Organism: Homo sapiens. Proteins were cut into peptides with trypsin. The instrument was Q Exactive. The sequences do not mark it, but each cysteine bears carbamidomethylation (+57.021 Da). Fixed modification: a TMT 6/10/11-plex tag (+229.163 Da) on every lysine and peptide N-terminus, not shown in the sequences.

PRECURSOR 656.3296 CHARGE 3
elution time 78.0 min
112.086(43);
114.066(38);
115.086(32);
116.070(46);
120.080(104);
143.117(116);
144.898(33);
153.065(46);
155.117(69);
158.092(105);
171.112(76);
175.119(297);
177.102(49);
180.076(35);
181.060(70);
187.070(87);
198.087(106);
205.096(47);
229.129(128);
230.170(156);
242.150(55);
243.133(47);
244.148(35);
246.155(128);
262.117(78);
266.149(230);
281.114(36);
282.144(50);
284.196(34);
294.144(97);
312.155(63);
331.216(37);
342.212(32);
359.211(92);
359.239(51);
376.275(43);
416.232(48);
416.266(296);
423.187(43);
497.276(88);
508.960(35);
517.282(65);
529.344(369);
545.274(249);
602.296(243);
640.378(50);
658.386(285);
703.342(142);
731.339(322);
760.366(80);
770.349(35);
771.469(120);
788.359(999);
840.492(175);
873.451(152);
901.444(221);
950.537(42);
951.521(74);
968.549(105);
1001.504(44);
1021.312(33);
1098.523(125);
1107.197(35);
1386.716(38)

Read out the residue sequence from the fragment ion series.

The 3+ precursor at m/z 656.3296 corresponds to a neutral mass of 1965.967 Da.

y ladder, starting at 19.018 for water plus a proton, read from the C-terminus:
y1 175.119: +156.101 = R
y2 246.155: +71.036 = A
y3 359.239: +113.084 = L/I
y5 529.344: +170.105 = a gap consistent with A + V, or G + L/I
y6 658.386: +129.042 = E
y7 771.469: +113.083 = L/I
Gap between the last y ion and the whole peptide (MH+): 1195.51 = an open gap

b series, N-terminal residue first, counted from a proton (1.007):
b1 359.211: +358.204 = E with the terminal +229.16
b2 416.232: +57.021 = G
b3 545.274: +129.042 = E
b4 602.296: +57.022 = G
b5 731.339: +129.043 = E
b6 788.359: +57.020 = G
b7 901.444: +113.085 = L/I

Between the cleavages of b 901.444 and y 771.469, by the precursor mass: 295.07 = an open gap

Together the steps give EGEGEGL[gap 295.07]LE[gap 170.105]LAR, with each open stretch written as its mass. I and L are not distinguished.

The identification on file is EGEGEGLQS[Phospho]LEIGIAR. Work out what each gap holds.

- QS[Phospho]: calculated 295.057, observed 295.07
- IG: calculated 170.106, observed 170.105
Calculated mass 1965.961 Da; observed 1965.967 Da.

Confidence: 99%
Assigned peaks: 175.119 = y1; 246.155 = y2; 359.239 = y3; 529.344 = y5; 658.386 = y6; 771.469 = y7; 359.211 = b1; 416.232 = b2; 545.274 = b3; 602.296 = b4; 731.339 = b5; 788.359 = b6; 901.444 = b7; 158.092 = y1-17; 229.129 = y2-17; 342.212 = y3-17; 640.378 = y6-18; 840.492 = y8-98; 968.549 = y9-98; 703.342 = y13-17^2+; 770.349 = b6-18; 1098.523 = b9-98; 331.216 = a1; 517.282 = a3; 760.366 = a6; 873.451 = a7; 143.117 = internal GL-28; 171.112 = internal GL; 187.070 = internal GE; 242.150 = internal LQ; 243.133 = internal LE; 284.196 = internal IGI; 112.086 = imm R-17; 230.170 = intact tag